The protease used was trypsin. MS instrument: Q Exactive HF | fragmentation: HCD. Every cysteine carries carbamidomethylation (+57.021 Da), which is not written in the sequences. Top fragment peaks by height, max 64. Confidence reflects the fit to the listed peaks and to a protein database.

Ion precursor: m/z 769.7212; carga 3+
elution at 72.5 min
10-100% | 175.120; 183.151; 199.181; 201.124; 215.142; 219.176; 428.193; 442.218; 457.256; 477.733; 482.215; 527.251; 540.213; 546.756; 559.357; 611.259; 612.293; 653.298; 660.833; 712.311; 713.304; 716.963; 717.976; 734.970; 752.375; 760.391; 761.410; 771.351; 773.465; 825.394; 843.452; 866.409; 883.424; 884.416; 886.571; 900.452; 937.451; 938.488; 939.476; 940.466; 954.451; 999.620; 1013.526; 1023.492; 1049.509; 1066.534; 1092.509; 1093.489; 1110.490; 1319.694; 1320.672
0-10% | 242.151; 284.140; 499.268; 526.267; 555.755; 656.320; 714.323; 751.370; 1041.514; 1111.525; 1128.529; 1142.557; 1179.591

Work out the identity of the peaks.
175.120 (y1 +R); 482.215 (y3 +CF); 611.259 (y4 +E); 712.311 (y5 +T); 825.394 (y6 +I); 938.488 (y7 +L); 1066.534 (y8 +Q); 940.466 (y16(2+)); 527.251 (b5); 883.424 (b8 +ENL); 954.451 (b9 +A); 1128.529 (b11 +SS); 1049.509 (y8-NH3); 760.391 (y13-H2O(2+)); 1023.492 (b10-H2O); 1110.490 (b11-H2O)

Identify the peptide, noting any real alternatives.
1. DPSQVENLASSLQLITECFR - very high

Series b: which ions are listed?
b5, b8, b9 and b11.

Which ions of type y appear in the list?
y1, y3, y4, y5, y6, y7, y8 and y16.